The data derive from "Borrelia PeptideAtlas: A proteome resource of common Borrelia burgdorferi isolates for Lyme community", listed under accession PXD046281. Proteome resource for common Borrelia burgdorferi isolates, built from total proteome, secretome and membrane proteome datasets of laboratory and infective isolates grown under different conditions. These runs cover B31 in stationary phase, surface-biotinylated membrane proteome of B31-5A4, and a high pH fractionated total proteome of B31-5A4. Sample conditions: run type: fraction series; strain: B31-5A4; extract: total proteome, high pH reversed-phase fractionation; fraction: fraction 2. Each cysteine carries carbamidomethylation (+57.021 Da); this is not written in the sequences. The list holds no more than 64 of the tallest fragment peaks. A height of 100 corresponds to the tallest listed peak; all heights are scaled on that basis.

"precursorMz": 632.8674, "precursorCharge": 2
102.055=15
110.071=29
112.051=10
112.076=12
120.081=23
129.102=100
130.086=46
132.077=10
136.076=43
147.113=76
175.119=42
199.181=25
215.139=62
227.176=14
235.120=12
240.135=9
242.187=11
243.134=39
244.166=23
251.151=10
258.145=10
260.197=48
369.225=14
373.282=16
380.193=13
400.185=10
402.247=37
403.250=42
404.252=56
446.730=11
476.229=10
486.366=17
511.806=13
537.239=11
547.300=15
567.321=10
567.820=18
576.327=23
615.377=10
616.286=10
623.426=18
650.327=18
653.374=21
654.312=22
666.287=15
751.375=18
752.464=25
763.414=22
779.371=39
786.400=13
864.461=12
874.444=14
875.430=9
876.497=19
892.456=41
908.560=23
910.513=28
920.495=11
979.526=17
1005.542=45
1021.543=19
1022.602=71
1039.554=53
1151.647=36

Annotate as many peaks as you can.
147.113 is y1+, 260.197 is y2+, 373.282 is y3+, 486.366 is y4+, 1022.602 is y8+, 511.806 is y8++, 243.134 is b2+, 779.371 is b6+, 892.456 is b7+, 446.730 is b7++, 1005.542 is b8+, 129.102 is y1-H2O+, 130.086 is y1-NH3+, 242.187 is y2-H2O+, 763.414 is y6-H2O+, 874.444 is b7-H2O+, 875.430 is b7-NH3+, 215.139 is a2+, 751.375 is a6+, 864.461 is a7+, 537.239 is int LKS(+79.97)Q

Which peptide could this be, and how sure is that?
1. (+42.01)-LSLKS(+79.97)QILIK (0.99)

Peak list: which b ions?
b2, b6, b7 and b8.

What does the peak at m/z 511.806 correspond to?
Assignment for m/z 511.806: y8++, i.e. the last 8 residues (LKSQILIK), charge 2+.

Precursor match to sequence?
The theoretical value, m/z 632.8674, yields a relative error of -0.1 ppm.